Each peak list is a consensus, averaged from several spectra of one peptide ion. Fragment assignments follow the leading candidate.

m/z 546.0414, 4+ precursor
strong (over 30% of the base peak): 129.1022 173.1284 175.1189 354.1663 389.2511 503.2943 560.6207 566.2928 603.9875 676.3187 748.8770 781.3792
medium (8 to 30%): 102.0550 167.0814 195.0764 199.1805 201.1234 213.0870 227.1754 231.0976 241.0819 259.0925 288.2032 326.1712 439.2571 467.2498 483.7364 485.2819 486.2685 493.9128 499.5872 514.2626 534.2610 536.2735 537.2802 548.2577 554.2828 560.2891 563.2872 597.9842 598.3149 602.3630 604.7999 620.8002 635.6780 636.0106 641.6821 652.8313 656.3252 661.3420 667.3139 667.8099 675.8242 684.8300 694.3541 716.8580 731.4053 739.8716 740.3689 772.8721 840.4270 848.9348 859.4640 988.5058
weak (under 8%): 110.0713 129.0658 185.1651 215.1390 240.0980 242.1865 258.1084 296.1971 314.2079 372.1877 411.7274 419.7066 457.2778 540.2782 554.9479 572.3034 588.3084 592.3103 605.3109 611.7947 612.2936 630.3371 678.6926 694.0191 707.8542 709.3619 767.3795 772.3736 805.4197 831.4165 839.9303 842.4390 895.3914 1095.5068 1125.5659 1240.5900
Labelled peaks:
y(14)+++	566.2928
y(15)+++	603.9875
b(3)-H2O	354.1663
y(12)++	748.8770
y(11)-NH3++	676.3187
y(1)	175.1189
b(2)-H2O	241.0819
y(16)+++	641.6821
y(14)++	848.9348
a(2)	231.0976
y(2)	288.2032
a(1)	102.0550
y(11)-H2O++	675.8242
y(12)-H2O++ M+1	740.3689
y(11)++	684.8300
b(5)-H2O	554.2828
y(14)-NH3++	840.4270
y(12)+++	499.5872
y(12)-H2O++	739.8716
b(11)++	667.8099
y(13)+++	537.2802
b(2)	259.0925
b(4)-H2O	467.2498
internal LLS-H2O	296.1971
y(13)++	805.4197
y(14)-H2O++	839.9303
internal LLS	314.2079
Possible peptides:
1. EELLSLKYENDYPSVILR, probability 0.99
Mods: none
Formula: C99H157N23O32
Theoretical neutral mass: 2180.1365 Da
Cleavages seen: 9 of 17

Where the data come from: Taxon: Homo sapiens. Fragmentation type: HCD.